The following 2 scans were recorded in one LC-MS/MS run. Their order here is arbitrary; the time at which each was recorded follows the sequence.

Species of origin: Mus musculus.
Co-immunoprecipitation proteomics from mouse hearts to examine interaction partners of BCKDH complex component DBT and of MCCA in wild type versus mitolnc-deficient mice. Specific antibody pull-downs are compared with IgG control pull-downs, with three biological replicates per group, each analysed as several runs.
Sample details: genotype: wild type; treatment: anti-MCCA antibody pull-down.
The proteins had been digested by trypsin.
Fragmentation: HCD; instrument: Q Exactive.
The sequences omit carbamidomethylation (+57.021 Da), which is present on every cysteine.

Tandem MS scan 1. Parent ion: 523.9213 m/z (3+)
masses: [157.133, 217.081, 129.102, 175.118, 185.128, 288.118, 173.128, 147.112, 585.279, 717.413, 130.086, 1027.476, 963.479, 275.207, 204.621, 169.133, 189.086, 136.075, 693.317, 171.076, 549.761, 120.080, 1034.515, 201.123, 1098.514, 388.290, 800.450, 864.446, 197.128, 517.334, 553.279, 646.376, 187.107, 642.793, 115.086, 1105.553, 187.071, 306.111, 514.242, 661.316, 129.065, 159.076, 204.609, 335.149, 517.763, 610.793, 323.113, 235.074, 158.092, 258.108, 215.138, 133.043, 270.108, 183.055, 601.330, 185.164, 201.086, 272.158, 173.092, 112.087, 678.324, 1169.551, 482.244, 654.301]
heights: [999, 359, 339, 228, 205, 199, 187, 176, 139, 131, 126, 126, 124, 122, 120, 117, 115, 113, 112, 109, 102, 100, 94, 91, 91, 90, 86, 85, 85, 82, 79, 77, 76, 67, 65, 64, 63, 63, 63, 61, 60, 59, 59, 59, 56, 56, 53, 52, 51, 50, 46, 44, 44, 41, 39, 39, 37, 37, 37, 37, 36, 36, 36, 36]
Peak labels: 157.13 a_2; 217.08 int TD; 129.10 y_1-H2O; 185.13 b_2; 288.12 int TDA; 147.11 y_1; 585.28 y_10++; 717.41 y_6; 130.09 y_1-NH3; 1027.48 y_8; 963.48 y_8-CH4SO; 275.21 y_2; 189.09 int TD-CO; 693.32 y_12++; 549.76 y_9++; 1034.52 y_9-CH4SO; 1098.51 y_9; 388.29 y_3; 800.45 y_7-CH4SO; 864.45 y_7; 197.13 int IT-H2O; 517.33 y_4; 553.28 y_10-CH4SO++; 646.38 y_5; 642.79 y_11++; 1105.55 y_10-CH4SO; 187.07 int DA; 306.11 int AAM(diox); 514.24 y_8++; 661.32 y_12-CH4SO++; 159.08 int DA-CO; 517.76 y_9-CH4SO++; 610.79 y_11-CH4SO++; 235.07 int AM(diox); 258.11 int DAA; 215.14 int IT; 270.11 int TDA-H2O; 201.09 int AE; 173.09 int AE-CO; 1169.55 y_10; 482.24 y_8-CH4SO++
Top candidate: AITDAAM(diox)M(ox)AEELKK
Confidence in the match: 90%
Elution time: 14.4 minutes

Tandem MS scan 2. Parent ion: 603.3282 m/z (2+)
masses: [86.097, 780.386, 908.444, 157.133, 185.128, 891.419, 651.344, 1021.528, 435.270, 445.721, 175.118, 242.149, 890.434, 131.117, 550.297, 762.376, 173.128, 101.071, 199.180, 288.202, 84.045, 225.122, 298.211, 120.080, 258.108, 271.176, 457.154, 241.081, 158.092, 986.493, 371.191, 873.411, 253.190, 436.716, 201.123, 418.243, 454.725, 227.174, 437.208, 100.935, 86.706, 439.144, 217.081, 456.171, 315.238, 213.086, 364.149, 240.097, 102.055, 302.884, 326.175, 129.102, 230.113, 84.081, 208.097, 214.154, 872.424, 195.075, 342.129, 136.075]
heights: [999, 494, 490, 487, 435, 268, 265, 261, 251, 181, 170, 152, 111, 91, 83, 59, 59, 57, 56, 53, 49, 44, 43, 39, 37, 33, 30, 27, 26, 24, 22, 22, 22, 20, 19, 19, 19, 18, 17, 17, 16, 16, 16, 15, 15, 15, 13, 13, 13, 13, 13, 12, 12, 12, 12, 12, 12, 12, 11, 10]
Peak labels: 86.10 immonium L/I; 780.39 y_6; 908.44 y_7; 157.13 a_2; 185.13 b_2; 891.42 y_7-NH3; 651.34 y_5; 1021.53 y_8; 435.27 y_3; 445.72 y_7-H2O++; 175.12 y_1; 242.15 int IQ; 890.43 y_7-H2O; 550.30 y_4; 762.38 y_6-H2O; 101.07 immonium Q; 199.18 int LI-CO; 288.20 y_2; 84.05 immonium E-H2O; 298.21 b_3; 120.08 immonium F; 258.11 int QE; 271.18 y_2-NH3; 158.09 y_1-NH3; 371.19 int IQE; 418.24 y_3-NH3; 454.73 y_7++; 227.17 int LI; 217.08 int TD; 364.15 int TDF; 240.10 int QE-H2O; 102.06 immonium E; 326.18 y_5++; 230.11 int QE-CO; 214.15 int IQ-CO
Top candidate: ALIQETDFLR
Confidence in the match: 99%
Elution time: 25.9 minutes